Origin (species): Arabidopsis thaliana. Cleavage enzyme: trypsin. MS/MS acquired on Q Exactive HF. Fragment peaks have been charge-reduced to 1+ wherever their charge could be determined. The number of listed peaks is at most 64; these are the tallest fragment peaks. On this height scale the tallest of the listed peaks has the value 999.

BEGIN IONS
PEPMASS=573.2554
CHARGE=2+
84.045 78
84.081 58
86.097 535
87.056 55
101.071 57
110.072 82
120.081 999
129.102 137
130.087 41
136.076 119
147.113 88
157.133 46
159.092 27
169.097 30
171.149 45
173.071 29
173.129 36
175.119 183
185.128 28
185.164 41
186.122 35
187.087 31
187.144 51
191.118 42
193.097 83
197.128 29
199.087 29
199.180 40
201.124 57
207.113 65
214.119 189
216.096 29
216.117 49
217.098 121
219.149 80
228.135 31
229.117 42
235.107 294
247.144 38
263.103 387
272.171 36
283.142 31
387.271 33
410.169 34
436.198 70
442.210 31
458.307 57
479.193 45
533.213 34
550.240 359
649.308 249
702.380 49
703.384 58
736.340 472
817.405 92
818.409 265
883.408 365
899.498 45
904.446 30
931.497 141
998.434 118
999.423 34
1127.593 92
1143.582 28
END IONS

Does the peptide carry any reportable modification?
Yes, the peptide has carbamidomethylation on C8.

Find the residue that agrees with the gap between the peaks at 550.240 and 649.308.
The match is valine (V): gap 99.068, residue mass 99.068.

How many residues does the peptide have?
The peptide has 9 residues.

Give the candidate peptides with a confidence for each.
FDFSVNTC[+57.0215]R, 99%

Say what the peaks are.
[(87.06, "Imm-N"), (120.08, "Imm-F"), (175.12, "y1"), (186.12, "internal VN-CO"), (214.12, "internal VN"), (216.10, "internal NT"), (235.11, "a2"), (263.10, "b2"), (410.17, "b3"), (436.20, "y3"), (442.21, "y7^2+"), (479.19, "b4-H2O"), (533.21, "y4-NH3"), (550.24, "y4"), (649.31, "y5"), (736.34, "y6"), (883.41, "y7"), (998.43, "y8")]

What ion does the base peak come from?
Ion Imm-F is the peak at m/z 120.081: the immonium ion of phenylalanine.

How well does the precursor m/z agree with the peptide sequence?
Calculation gives m/z 573.2558, hence an error of -0.8 ppm.